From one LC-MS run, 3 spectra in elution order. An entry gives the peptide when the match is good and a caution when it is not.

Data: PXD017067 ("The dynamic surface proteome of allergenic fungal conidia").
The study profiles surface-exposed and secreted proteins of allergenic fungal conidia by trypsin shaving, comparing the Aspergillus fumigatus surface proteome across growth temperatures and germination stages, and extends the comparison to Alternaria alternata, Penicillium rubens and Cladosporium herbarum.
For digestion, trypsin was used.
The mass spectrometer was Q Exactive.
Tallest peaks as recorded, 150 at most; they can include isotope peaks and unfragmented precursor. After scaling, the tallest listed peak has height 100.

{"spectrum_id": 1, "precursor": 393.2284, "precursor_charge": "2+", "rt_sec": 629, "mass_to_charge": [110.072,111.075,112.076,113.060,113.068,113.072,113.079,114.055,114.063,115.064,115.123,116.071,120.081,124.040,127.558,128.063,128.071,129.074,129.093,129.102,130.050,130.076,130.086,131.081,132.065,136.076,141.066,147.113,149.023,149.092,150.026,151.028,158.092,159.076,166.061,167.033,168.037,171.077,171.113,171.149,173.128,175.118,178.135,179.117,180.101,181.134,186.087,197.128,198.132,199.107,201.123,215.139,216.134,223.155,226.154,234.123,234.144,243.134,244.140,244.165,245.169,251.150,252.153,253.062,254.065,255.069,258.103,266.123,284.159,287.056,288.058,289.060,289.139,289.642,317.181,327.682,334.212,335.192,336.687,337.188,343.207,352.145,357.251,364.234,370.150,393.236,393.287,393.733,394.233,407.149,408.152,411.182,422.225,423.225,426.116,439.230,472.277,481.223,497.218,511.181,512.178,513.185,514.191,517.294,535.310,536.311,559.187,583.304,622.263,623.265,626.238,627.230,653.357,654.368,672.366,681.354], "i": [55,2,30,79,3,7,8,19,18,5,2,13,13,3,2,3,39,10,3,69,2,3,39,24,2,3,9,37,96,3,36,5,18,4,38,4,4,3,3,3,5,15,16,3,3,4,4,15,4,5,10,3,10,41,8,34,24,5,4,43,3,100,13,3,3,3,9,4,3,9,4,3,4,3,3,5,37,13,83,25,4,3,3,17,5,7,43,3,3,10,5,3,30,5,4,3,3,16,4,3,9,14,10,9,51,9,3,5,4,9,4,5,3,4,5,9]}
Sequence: LHLSTSK
Reliability: almost certain, 99%
Matched intensity: 40%
Protein match: Extracellular serine-threonine rich protein (AFUA_3G13110, Q4WYI0)
Residues: 108-114
Order not shown by the fragments: none
Peak identities:
mz,ion
110.072,immonium H
111.075,immonium H 13C
129.102,y1-H2O+
130.086,y1-NH3+
147.113,y1+
216.134,y2-H2O+
223.155,a2+
234.144,y2+
251.150,b2+
252.153,b2+ 13C
317.181,y3-H2O+
327.682,y6-H2O++
335.192,y3+
336.687,y6++
337.188,y6++ 13C
364.234,b3+
422.225,y4+
423.225,y4+ 13C
439.230,internal HLST
517.294,y5-H2O+
535.310,y5+
536.311,y5+ 13C
672.366,y6+

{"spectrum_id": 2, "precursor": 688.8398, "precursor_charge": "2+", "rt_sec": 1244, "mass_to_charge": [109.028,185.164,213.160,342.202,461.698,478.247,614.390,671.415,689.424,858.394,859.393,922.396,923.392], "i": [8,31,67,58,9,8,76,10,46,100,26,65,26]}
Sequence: LVEIPAESSM[Oxidation]ER
Reliability: more likely than not, 80%
Peak identities:
mz,ion
185.164,a2+
213.160,b2+
342.202,b3+
461.698,y8++
858.394,y8-CH4SO+
859.393,y8-CH4SO+ 13C
922.396,y8+
923.392,y8+ 13C

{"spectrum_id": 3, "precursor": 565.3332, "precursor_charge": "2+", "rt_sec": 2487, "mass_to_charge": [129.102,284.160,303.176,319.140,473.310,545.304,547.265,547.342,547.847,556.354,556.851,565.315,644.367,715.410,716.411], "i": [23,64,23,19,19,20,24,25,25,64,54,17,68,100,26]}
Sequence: LSTLAVLEQR
Reliability: highly likely, 90%
Matched intensity: 53%
Order not shown by the fragments: L1-L4, L7-E8, Q9-R10
Peak identities:
mz,ion
284.160,b3-H2O+
303.176,y2+
545.304,y4+
644.367,y5+
715.410,y6+
716.411,y6+ 13C